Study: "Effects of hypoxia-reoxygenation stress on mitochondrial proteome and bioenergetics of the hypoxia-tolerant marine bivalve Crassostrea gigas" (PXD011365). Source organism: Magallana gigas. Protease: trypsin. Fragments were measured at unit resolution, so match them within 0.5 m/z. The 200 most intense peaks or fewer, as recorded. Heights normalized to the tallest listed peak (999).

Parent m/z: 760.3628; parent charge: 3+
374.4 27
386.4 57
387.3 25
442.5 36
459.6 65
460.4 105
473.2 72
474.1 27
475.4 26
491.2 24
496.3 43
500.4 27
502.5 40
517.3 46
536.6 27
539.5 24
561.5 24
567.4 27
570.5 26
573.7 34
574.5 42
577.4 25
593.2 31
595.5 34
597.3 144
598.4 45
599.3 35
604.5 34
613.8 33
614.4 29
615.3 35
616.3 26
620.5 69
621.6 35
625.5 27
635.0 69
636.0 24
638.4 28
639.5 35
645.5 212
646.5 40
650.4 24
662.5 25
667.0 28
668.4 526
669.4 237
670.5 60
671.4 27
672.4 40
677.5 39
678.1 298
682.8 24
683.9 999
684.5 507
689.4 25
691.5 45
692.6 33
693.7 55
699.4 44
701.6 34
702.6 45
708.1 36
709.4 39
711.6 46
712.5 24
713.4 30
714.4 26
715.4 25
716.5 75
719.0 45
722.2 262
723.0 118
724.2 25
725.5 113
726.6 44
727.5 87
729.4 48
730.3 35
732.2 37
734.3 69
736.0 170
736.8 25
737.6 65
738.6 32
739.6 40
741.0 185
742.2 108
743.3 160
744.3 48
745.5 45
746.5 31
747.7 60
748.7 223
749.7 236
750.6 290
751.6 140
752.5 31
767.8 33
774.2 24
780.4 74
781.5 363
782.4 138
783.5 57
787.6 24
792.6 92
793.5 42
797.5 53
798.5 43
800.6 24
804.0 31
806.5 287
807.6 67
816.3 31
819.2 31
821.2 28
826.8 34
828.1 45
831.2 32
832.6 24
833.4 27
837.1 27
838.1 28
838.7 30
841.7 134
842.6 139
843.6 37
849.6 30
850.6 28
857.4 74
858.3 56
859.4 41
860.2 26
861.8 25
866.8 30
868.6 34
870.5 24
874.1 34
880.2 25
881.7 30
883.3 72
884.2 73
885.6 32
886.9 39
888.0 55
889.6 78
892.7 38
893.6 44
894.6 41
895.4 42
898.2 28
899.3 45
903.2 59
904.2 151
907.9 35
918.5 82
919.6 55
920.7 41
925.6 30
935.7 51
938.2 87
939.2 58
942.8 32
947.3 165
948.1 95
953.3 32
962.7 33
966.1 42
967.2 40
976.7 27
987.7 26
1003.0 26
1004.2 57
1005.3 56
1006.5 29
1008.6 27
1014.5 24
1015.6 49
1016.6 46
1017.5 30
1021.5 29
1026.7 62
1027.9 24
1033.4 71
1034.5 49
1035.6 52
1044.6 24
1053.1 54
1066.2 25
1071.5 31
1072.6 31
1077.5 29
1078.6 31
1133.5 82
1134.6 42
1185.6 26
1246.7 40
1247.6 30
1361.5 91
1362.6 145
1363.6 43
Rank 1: DDDRNIQFELDHLATFSSR (0.99)
Theoretical neutral mass: 2278.0614 Da; Matched intensity: 31%; Cleavages seen: 12 of 18; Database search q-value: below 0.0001; Order taken from the database: R4-I6, F8-E9, F16-R19
Ions assigned: 496.3 y4 | 597.3 y5 | 598.4 y5 isotope | 645.5 y16^3+ | 668.4 y6 | 669.4 y6 isotope | 683.9 y17^3+ | 722.2 y18^3+ | 729.4 b6 | 741.0 b12-H2O^2+ | 749.7 b12^2+ | 781.5 y7 | 782.4 y7 isotope | 806.5 b13^2+ | 857.4 b7 | 918.5 y8 | 919.6 y8 isotope | 1133.5 b9 | 1134.6 b9 isotope | 1246.7 b10 | 1247.6 b10 isotope | 1361.5 b11